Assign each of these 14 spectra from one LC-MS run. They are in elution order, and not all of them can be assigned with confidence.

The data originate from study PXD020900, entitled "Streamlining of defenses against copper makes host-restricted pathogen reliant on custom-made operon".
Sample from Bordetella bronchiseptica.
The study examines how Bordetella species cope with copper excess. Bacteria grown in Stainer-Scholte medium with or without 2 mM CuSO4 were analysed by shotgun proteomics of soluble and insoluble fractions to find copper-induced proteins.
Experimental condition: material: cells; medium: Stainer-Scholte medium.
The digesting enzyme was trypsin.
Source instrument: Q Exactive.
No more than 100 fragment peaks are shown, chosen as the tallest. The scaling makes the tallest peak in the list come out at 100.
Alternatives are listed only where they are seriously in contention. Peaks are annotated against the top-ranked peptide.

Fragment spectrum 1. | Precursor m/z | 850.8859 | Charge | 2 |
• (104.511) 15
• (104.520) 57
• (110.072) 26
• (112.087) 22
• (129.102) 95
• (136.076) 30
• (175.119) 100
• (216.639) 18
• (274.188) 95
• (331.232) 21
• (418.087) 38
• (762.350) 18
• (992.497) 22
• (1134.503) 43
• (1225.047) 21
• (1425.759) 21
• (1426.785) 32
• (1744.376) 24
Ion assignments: none
Peptide: not identified

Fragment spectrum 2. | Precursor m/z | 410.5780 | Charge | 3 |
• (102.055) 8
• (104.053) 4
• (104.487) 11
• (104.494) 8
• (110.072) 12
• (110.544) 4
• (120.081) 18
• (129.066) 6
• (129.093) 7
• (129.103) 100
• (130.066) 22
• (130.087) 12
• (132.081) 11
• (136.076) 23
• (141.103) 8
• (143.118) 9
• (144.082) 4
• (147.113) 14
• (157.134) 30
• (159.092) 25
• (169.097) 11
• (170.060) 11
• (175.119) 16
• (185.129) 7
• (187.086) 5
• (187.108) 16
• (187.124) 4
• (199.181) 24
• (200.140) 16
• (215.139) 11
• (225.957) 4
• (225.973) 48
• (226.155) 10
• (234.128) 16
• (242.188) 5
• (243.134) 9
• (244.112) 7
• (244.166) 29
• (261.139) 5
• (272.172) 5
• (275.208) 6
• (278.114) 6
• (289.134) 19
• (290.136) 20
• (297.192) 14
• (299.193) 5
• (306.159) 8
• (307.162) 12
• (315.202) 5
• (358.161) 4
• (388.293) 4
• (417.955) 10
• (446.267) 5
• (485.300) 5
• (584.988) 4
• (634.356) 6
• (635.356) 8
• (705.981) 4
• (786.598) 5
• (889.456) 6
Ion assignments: y2-17 289.134 | y1 175.119 | y2 306.159 | b5^2 299.193 | b2 242.188 | imm(M) 104.053
Peptide: KIQARVDLMR
Certainty: 0.65

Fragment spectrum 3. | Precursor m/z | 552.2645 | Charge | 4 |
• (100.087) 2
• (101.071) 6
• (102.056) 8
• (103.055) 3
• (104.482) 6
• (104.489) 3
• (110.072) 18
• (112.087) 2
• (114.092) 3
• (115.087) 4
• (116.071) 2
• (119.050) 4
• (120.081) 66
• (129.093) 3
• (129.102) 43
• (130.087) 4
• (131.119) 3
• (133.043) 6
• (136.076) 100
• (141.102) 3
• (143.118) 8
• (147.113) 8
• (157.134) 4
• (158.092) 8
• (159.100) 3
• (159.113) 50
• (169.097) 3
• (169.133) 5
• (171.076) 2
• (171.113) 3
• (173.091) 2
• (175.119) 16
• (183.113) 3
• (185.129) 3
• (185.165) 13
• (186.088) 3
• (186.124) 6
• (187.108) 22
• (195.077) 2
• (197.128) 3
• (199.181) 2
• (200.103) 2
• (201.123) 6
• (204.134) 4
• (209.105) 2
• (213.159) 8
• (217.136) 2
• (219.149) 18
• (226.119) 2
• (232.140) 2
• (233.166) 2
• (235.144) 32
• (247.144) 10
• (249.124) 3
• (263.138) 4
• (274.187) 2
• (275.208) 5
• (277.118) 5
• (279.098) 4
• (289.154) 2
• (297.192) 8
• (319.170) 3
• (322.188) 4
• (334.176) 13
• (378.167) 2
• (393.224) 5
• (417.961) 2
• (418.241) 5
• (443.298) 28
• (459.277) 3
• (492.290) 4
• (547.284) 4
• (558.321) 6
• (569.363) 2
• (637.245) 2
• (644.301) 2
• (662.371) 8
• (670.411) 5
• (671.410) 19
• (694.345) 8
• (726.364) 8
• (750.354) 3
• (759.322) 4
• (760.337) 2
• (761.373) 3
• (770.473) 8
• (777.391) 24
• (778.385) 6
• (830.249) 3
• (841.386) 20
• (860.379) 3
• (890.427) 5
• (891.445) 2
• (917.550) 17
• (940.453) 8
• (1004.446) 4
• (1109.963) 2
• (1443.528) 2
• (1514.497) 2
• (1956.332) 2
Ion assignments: none
Peptide: no confident match
Several fragments fit a peptide of similar m/z: SVFVIDPAKK, 2+, precursor 552.33. Ions: y1 147.113 | b2 187.108 | y2 275.208 | b3 334.176 | y4 443.298 | y5 558.321 | y6 671.410 | y7 770.473 | y8 917.550

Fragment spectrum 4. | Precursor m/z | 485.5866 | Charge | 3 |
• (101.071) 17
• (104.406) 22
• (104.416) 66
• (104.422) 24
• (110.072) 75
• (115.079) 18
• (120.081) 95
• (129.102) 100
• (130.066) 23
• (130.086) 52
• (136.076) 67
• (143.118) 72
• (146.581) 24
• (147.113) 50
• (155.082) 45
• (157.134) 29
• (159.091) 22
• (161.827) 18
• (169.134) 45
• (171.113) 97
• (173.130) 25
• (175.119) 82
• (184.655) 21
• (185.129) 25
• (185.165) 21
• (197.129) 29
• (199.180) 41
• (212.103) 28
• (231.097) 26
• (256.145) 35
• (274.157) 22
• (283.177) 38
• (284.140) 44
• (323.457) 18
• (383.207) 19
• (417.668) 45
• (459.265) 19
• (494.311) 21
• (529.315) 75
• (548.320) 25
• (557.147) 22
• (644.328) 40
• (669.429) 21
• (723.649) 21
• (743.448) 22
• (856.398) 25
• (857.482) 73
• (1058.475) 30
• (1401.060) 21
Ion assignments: b2 171.113 | imm(F) 120.081 | y1 175.119 | imm(H) 110.072 | a2 143.118 | y5 644.328 | y9 1058.475 | y7 856.398 | imm(Q) 101.071
Peptide: VALLDSPDGFQHR
Certainty: 0.65

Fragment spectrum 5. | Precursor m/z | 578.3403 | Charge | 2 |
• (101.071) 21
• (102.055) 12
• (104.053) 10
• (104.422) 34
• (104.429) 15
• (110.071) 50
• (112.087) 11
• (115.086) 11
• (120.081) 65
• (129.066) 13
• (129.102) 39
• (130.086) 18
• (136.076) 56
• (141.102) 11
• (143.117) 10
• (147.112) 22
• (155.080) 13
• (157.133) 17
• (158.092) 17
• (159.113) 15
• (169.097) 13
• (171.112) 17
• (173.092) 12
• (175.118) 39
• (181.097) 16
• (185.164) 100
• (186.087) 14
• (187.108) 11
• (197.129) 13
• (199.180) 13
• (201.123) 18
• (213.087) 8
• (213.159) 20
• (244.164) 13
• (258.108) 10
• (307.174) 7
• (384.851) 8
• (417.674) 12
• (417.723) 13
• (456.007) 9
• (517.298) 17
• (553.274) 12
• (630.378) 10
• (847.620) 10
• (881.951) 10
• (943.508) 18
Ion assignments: a2 185.164 | y1-18 129.102 | y1 147.112 | imm(Q) 101.071 | b2 213.159 | y9 943.508 | y1-17 130.086 | y5 517.298 | imm(E) 102.055 | int GEA 258.108 | y6 630.378
Peptide: VLGQQLGEALK
Certainty: 0.80

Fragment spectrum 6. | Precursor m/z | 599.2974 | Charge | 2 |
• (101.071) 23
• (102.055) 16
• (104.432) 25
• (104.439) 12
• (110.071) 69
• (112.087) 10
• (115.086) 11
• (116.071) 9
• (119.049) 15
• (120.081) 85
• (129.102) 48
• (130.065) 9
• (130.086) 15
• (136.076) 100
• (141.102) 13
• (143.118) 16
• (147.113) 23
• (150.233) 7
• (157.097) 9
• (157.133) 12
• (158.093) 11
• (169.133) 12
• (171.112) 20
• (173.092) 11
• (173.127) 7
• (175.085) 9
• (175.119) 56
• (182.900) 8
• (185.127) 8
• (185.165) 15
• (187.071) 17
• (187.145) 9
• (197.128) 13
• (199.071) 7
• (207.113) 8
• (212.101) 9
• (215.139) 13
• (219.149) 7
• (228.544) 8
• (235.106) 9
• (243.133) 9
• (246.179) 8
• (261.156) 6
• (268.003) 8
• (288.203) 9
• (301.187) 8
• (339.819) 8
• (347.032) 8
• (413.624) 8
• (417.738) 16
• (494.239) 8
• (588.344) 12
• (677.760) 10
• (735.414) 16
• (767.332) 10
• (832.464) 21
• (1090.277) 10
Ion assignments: none
Peptide: no confident match

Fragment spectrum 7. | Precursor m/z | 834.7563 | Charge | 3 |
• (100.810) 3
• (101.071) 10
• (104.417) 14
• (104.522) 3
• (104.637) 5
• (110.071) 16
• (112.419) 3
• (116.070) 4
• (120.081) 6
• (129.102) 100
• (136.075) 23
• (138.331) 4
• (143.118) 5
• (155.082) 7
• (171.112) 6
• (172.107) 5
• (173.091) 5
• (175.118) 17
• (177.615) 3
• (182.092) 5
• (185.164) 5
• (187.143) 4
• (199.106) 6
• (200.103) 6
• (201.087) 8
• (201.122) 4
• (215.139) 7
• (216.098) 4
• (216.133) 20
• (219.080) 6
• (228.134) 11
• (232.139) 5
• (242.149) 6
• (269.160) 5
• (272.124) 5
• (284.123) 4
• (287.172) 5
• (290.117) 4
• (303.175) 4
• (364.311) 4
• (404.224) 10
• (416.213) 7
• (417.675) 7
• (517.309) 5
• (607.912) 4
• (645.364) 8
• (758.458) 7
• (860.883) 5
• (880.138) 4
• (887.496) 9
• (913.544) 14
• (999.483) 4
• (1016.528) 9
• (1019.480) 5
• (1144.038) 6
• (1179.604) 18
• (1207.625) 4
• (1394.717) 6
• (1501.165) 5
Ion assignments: none
Peptide: unknown

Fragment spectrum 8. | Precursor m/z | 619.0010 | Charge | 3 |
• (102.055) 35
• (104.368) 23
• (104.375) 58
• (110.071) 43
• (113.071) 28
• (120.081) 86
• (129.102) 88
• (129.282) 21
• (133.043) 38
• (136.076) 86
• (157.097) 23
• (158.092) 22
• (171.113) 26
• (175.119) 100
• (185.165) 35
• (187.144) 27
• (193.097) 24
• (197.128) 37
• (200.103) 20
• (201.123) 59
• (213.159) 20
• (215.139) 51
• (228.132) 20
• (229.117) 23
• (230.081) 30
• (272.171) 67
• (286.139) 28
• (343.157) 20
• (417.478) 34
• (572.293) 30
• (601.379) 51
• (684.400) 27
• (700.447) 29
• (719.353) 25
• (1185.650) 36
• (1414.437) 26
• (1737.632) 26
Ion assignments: y1 175.119 | y5 601.379 | y11 1185.650 | imm(E) 102.055 | y6 700.447 | b3 286.139 | y1-17 158.092 | b4 343.157
Peptide: GDLGVEVGDAELVGIQKR
Certainty: 0.90

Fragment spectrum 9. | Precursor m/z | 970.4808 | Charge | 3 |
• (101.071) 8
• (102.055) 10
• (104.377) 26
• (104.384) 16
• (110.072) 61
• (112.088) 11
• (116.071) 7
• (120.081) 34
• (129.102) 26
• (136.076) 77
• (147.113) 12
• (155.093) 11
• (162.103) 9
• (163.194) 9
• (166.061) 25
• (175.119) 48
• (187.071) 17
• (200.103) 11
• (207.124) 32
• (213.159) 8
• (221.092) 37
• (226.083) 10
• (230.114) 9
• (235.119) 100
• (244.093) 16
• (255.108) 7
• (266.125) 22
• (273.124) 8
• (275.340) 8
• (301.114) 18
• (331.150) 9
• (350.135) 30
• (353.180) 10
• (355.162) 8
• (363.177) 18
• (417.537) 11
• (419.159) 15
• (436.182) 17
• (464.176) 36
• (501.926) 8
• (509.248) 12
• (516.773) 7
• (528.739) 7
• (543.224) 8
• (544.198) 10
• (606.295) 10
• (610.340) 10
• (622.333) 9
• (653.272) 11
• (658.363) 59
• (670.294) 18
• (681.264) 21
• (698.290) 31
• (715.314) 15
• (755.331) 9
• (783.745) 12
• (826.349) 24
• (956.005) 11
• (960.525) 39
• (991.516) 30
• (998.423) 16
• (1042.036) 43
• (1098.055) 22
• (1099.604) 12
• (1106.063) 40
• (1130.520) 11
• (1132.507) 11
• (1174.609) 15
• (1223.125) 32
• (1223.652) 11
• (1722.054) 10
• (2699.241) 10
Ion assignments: none
Peptide: none found
Several fragments fit a peptide of similar m/z: YGENPHQTAAFYVDAQRPAGLLGNYR, 3+, precursor 970.14. Ions: y1 175.119 | b2 221.092 | b3 350.135 | b4 464.176 | y4 509.248 | y5 622.333 | b6 698.290 | b7 826.349 | y9 960.525

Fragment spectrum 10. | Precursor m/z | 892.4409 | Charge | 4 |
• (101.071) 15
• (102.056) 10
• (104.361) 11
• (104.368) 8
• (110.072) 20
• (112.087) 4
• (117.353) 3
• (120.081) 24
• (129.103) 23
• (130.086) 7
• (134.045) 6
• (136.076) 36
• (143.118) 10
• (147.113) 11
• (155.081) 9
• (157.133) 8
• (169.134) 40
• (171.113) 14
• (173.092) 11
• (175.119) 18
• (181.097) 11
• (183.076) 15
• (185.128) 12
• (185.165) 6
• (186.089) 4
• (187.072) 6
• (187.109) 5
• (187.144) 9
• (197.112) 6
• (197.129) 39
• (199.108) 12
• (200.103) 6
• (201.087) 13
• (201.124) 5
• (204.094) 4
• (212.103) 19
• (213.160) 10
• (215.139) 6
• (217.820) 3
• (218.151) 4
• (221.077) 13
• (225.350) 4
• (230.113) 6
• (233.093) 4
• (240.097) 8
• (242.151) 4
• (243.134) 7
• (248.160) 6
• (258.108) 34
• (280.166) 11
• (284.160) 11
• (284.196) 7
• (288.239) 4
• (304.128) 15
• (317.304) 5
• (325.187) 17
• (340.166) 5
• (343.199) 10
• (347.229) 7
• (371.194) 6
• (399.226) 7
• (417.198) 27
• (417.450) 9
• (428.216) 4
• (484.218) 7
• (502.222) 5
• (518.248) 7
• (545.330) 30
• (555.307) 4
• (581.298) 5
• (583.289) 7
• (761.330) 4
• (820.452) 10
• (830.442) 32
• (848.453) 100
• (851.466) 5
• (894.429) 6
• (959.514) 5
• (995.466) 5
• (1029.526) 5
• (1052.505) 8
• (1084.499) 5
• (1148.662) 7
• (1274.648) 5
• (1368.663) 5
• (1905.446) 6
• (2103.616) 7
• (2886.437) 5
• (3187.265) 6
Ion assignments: none
Peptide: unknown

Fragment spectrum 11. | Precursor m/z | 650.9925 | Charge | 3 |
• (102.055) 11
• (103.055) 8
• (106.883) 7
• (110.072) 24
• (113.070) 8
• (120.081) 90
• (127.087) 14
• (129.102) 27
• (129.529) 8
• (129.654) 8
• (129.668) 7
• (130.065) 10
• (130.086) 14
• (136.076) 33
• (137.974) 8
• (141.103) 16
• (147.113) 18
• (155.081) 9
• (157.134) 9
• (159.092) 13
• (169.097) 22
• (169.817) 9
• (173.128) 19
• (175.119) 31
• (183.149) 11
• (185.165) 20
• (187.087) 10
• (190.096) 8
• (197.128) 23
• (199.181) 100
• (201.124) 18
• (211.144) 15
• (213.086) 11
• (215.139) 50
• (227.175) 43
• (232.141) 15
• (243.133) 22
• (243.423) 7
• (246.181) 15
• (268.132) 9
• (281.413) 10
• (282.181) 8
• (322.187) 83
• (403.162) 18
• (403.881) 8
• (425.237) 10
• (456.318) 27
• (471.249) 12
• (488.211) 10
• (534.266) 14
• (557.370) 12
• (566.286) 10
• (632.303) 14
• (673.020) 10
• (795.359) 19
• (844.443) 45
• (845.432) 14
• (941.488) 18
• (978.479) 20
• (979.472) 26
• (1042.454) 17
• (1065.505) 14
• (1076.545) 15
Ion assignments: none
Peptide: no peptide assigned

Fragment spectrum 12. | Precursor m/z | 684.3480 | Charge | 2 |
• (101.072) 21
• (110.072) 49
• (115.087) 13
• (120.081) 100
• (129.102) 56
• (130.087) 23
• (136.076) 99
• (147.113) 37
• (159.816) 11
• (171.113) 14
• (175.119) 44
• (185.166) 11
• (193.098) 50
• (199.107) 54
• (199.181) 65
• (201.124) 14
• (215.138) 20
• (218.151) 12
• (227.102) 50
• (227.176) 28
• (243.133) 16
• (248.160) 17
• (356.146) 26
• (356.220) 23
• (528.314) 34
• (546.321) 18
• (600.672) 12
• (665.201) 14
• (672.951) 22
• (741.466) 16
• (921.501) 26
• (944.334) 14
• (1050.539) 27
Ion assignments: imm(F) 120.081 | imm(Y) 136.076 | y1-18 129.102 | int PE-28 199.107 | int PE 227.102 | a2 193.098 | y1 147.113 | y5-18 528.314 | y9 1050.539 | int PEE 356.146 | y8 921.501 | y1-17 130.087 | int LT 215.138 | y5 546.321 | y2 248.160
Peptide: GYPEEFVNALTK
Certainty: 0.85

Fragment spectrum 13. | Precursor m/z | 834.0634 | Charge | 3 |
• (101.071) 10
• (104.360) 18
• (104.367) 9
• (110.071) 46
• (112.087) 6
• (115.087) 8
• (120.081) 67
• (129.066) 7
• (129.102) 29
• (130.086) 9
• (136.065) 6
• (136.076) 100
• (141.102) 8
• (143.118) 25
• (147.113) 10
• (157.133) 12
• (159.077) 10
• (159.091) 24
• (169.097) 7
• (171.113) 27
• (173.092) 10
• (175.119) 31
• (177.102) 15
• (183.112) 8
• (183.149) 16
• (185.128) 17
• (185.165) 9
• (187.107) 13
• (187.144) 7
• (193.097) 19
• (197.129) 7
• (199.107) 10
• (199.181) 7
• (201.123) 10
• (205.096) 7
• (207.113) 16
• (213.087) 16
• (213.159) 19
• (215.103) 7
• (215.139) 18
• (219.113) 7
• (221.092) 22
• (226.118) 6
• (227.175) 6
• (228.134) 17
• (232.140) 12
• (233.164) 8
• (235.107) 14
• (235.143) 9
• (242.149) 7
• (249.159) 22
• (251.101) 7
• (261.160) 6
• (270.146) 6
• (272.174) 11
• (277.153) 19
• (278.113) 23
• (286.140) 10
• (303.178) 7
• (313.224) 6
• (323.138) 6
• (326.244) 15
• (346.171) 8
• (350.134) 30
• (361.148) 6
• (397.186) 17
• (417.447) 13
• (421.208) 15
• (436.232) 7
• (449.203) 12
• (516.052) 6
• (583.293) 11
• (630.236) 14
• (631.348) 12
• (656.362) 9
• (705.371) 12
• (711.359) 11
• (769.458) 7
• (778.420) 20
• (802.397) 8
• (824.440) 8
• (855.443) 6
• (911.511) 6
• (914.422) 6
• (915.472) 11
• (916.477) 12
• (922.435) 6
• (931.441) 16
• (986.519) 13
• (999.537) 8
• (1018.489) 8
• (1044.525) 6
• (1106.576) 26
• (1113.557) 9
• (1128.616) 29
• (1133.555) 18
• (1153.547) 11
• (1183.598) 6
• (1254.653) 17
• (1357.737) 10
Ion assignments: imm(Y) 136.076 | imm(F) 120.081 | imm(H) 110.071 | y1 175.119 | b3 278.113 | b2 221.092 | y7 778.420 | a2 193.097 | y18^2 931.441 | y9 986.519 | y2 232.140 | y8 iso1 916.477 | y6 631.348 | y8 915.472 | imm(Q) 101.071 | imm(R-17) 112.087 | y18-18^2 922.435
Peptide: GYGFITPDSGGTDVFAHFSAIQGR
Certainty: 0.90

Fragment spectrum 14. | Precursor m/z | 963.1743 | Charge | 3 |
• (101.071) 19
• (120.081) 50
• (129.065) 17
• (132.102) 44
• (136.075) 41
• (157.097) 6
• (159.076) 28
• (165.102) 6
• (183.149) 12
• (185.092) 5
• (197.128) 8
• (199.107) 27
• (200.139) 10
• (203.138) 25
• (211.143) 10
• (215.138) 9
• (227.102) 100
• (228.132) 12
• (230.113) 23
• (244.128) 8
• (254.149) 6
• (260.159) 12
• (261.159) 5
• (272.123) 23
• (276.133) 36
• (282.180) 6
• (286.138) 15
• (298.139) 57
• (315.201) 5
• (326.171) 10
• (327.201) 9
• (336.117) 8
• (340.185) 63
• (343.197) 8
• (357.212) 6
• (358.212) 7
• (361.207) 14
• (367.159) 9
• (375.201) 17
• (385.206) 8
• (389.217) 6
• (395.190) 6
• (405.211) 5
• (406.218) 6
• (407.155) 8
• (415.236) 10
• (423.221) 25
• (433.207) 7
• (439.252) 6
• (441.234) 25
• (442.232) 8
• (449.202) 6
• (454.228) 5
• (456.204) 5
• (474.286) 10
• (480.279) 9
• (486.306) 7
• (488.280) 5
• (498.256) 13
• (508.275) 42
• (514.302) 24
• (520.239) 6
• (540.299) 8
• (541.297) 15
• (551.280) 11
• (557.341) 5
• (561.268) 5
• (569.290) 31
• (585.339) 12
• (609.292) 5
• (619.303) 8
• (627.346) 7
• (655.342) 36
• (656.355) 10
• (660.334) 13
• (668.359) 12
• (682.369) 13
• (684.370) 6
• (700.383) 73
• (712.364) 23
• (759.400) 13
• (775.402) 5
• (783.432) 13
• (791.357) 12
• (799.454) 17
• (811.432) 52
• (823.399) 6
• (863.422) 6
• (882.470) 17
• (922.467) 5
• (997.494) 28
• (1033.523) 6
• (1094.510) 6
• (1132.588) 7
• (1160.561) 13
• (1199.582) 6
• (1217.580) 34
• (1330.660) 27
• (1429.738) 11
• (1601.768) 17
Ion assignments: none
Peptide: unidentified